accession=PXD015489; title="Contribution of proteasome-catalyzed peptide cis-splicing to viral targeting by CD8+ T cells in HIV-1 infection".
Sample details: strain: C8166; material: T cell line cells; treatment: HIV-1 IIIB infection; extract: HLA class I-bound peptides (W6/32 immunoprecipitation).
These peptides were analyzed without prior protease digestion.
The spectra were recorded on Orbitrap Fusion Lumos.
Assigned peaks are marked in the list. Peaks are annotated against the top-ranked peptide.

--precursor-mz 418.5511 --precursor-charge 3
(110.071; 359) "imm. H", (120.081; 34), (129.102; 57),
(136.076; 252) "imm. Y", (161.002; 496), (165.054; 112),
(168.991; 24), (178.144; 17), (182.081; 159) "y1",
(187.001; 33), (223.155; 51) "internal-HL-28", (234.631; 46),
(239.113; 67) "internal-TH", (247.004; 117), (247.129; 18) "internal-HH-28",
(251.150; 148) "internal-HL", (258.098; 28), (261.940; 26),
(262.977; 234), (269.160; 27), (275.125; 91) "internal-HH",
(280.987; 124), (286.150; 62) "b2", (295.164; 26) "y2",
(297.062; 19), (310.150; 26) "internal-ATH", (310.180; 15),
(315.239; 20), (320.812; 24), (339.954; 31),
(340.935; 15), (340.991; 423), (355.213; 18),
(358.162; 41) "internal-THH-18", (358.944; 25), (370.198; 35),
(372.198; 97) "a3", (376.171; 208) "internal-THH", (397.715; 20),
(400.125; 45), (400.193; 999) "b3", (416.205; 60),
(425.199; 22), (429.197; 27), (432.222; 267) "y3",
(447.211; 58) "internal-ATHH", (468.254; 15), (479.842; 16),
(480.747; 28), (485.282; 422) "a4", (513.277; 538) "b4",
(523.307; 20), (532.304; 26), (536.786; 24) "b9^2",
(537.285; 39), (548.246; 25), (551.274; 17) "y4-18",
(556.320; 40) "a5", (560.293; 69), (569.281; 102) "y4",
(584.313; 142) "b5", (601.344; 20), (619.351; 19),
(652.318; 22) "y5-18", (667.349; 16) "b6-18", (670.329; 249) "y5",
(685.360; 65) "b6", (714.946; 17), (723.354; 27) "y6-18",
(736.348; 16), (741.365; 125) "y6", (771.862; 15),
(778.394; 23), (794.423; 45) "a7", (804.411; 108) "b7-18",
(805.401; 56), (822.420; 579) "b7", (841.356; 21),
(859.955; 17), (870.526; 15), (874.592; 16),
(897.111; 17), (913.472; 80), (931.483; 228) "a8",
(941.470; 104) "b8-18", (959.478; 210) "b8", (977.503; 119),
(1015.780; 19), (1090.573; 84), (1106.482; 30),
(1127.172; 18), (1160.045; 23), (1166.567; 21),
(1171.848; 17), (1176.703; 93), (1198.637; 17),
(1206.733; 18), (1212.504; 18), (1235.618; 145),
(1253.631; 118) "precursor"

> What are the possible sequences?
RENIATHHLY
Estimated probability: 0.99
Close rivals: none in contention

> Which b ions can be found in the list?
b2, b3, b4, b5, b6, b7, b8 and b9.

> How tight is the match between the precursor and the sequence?
Taking 418.5510 as the calculated m/z, the error equals +0.2 ppm.

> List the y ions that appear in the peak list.
y1, y2, y3, y4, y5 and y6.

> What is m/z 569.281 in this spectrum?
It is y4 at m/z 569.281: the last 4 residues (HHLY), charge 1+.